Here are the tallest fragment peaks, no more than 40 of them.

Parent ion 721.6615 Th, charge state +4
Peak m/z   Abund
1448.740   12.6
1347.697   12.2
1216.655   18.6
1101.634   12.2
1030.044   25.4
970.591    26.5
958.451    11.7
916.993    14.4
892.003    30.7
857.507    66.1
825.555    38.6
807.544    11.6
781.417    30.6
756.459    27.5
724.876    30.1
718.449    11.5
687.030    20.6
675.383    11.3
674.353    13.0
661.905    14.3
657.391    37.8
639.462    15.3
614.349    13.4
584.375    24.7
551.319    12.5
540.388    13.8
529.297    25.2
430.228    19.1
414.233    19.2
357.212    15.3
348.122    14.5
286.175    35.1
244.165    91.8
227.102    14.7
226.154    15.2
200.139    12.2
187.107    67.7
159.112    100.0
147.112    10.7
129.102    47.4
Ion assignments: 147.11 -> y1, 244.17 -> y2, 430.23 -> y4, 529.30 -> y5, 657.39 -> y6, 756.46 -> y7, 857.51 -> y8, 970.59 -> y9, 1101.63 -> y10, 551.32 -> y10^2+, 1216.66 -> y11, 1347.70 -> y12, 674.35 -> y12^2+, 1448.74 -> y13, 724.88 -> y13^2+, 781.42 -> y14^2+, 916.99 -> y17^2+, 1030.04 -> y19^2+, 687.03 -> y19^3+, 187.11 -> b2, 286.18 -> b3, 357.21 -> b4, 584.38 -> b6, 825.56 -> b8, 661.91 -> b13^2+, 718.45 -> b14^2+, 892.00 -> b17^2+, 129.10 -> y1-18, 226.15 -> y2-18, 807.54 -> b8-18, 159.11 -> a2, 200.14 -> int AK, 227.10 -> int PE, 348.12 -> int TMD, 414.23 -> int KVGE
Likeliest peptide: SVVAKVKIPEGTILTMDMLTVKVGEPK (prob. 99%)
Modifications: none; Share of listed intensity explained: 94%; Protein: N-acetylneuraminate-9-phosphate synthase (NANS, Q9NR45); Position in protein: 294-320; Protein's organism: Homo sapiens; Neutral mass: 2882.617 Da

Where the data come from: Sample origin: Homo sapiens. Cleavage enzyme: trypsin. Fragmentation was carried out by HCD.